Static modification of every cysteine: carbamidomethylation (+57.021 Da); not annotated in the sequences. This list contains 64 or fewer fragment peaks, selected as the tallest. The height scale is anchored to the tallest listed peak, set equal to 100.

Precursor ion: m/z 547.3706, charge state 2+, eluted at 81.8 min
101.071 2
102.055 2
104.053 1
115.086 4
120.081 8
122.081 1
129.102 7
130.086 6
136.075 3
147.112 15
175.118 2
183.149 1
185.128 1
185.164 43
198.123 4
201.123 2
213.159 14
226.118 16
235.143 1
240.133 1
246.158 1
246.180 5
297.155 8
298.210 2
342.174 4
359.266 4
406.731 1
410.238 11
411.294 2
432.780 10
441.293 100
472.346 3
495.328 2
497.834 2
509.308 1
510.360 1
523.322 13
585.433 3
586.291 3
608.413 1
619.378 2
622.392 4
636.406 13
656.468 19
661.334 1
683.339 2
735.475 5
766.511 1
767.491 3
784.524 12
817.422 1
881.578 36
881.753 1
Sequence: VLPQALILVK, 0.99
Mods: none; Error: -0.4 ppm; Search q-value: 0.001; Measured neutral mass: 1092.727 Da; Residues whose order the peaks leave open: none
Assigned peaks: 147.112 (y(1)) | 246.180 (y(2)) | 359.266 (y(3)) | 472.346 (y(4)) | 585.433 (y(5)) | 656.468 (y(6)) | 784.524 (y(7)) | 881.578 (y(8)) | 441.293 (y(8)²⁺) | 497.834 (y(9)²⁺) | 213.159 (b(2)) | 509.308 (b(5)) | 622.392 (b(6)) | 735.475 (b(7)) | 129.102 (y(1)-H2O) | 130.086 (y(1)-NH3) | 767.491 (y(7)-NH3) | 432.780 (y(8)-NH3²⁺) | 185.164 (a(2)) | 185.128 (int AL) | 198.123 (int PQ-CO) | 226.118 (int PQ) | 297.155 (int PQA) | 298.210 (int ALI) | 410.238 (int LPQA) | 411.294 (int ALIL) | 523.322 (int PQALI) | 636.406 (int PQALIL) | 101.071 (immonium Q)

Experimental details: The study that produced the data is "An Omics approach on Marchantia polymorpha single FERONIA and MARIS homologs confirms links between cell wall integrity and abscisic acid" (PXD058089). The sample was sourced from Marchantia polymorpha. Protease: trypsin. Fragment spectra were generated by HCD and measured on Q Exactive Plus.